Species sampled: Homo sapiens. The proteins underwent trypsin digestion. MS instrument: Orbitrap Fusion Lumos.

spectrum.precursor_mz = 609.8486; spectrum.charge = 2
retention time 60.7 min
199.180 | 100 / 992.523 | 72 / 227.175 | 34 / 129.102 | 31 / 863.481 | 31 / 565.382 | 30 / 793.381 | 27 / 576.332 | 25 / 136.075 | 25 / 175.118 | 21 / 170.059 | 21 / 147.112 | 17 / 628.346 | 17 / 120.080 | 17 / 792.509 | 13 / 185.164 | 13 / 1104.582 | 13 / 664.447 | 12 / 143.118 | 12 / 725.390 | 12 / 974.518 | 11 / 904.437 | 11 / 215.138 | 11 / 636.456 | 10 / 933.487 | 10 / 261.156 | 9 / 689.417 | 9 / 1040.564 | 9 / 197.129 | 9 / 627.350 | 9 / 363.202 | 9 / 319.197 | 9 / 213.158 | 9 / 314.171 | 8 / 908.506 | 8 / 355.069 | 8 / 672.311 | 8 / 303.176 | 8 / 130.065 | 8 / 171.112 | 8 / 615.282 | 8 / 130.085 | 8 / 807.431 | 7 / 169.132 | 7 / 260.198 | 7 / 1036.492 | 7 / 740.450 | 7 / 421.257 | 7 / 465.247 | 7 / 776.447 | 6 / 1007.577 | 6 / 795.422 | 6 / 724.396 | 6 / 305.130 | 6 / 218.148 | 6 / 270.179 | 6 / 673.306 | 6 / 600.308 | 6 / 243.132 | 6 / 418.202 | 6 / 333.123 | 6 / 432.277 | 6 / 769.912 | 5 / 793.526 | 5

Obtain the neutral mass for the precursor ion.
Take the m/z, subtract 1.00728, multiply what remains by 2, and you get 1217.683 Da.

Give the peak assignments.
* 147.112 = y1
* 319.197 = y3
* 432.277 = y4
* 576.332 = y6
* 689.417 = y7
* 776.447 = y8
* 863.481 = y9
* 992.523 = y10
* 227.175 = b2
* 129.102 = y1-H2O
* 130.085 = y1-NH3
* 974.518 = y10-H2O
* 199.180 = a2

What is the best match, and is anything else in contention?
LIESSLGSIATK
Certainty: 0.99

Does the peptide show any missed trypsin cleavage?
No site was missed.

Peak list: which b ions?
b2.

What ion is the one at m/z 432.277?
m/z 432.277 is due to y4, that is, the last 4 residues (IATK), charge 1+.

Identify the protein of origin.
Phosphatidylinositol 4-phosphate 3-kinase C2 domain-containing subunit alpha (PIK3C2A, O00443), residues 1374 to 1385.